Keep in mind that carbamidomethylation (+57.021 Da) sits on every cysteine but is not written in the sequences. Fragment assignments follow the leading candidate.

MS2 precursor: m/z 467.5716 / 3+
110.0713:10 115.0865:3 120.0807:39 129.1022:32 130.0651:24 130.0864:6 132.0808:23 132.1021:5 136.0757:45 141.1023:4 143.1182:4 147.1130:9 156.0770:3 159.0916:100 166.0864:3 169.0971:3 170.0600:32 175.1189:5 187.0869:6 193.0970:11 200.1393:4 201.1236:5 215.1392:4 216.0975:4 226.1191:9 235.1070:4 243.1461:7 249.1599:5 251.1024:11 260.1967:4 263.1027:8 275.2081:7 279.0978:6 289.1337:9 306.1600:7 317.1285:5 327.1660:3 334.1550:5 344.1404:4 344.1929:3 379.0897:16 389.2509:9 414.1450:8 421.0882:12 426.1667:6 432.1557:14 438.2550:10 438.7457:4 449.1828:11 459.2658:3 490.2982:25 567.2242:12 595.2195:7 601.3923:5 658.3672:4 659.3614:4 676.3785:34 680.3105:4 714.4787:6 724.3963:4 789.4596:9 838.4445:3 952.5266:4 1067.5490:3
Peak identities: 120.08 (immonium F) | 129.10 (y1-H2O) | 130.09 (y1-NH3) | 136.08 (immonium Y) | 147.11 (y1) | 159.09 (immonium W) | 216.10 (int. TN) | 235.11 (int. FD-CO) | 243.15 (int. NK) | 251.10 (int. DY-CO) | 263.10 (int. FD) | 275.21 (y2) | 279.10 (int. DY) | 306.16 (a2) | 334.16 (b2) | 344.19 (int. TNK) | 389.25 (y3) | 426.17 (int. FDY) | 449.18 (b3) | 490.30 (y4) | 658.37 (y5-H2O) | 676.38 (y5) | 789.46 (y6) | 952.53 (y7) | 1067.55 (y8)
Proposed peptides:
1. WFDYLWTNKK, secure
Molecular formula: C70H93N15O16
Monoisotopic mass: 1399.6925 Da
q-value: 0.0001
Precursor neutral mass: 1399.693 Da
Order not shown by the fragments: W1-F2

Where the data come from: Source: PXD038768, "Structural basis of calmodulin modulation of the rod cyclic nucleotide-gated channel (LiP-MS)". In terms of species, the sample is from Bos taurus. Recorded for this sample: material: rod outer segment membranes. The digest was prepared with trypsin. The spectra come from Orbitrap Exploris 480, and fragmentation was by HCD.